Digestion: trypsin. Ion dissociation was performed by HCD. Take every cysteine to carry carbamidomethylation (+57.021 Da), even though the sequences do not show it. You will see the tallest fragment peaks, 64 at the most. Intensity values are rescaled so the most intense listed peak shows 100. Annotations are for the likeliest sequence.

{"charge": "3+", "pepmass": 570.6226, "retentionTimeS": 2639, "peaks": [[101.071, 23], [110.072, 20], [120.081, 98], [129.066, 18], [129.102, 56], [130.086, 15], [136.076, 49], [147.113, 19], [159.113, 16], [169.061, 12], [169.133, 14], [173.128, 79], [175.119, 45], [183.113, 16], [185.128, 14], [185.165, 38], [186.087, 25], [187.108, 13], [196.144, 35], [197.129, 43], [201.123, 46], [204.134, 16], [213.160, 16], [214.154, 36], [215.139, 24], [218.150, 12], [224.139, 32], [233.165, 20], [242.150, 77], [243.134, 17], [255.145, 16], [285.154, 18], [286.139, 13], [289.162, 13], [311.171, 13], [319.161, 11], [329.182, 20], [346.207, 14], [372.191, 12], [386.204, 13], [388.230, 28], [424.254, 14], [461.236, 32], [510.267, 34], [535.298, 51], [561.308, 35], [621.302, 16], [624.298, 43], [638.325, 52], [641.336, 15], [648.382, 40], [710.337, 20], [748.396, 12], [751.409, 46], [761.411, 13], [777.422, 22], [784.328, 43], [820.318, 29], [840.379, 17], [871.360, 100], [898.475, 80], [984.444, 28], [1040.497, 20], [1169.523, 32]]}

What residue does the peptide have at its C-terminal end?
Lysine, symbol K.

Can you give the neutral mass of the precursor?
First m/z − 1.00728, then × 3: 1708.846 Da.

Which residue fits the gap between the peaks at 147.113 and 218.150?
gap=71.037; residue=alanine (A); residue mass=71.037

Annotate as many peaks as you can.
y1 = 147.113, y2 = 218.150, y3 = 346.207, y4 = 461.236, y5 = 624.298, y6 = 784.328, y7 = 871.360, y8 = 984.444, y10 = 1169.523, b2 = 129.066, b3 = 242.150, y1-H2O = 129.102, y1-NH3 = 130.086, y2-NH3 = 201.123, y3-NH3 = 329.182, b3-H2O = 224.139, b5-H2O = 424.254, a2 = 101.071, a3 = 214.154, int(VGQ) = 285.154, int(TVGQ) = 386.204, Imm-Y = 136.076

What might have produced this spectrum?
GALVTVGQLSCYDQAK
Reliability: very high

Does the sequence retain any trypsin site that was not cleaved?
No missed cleavages.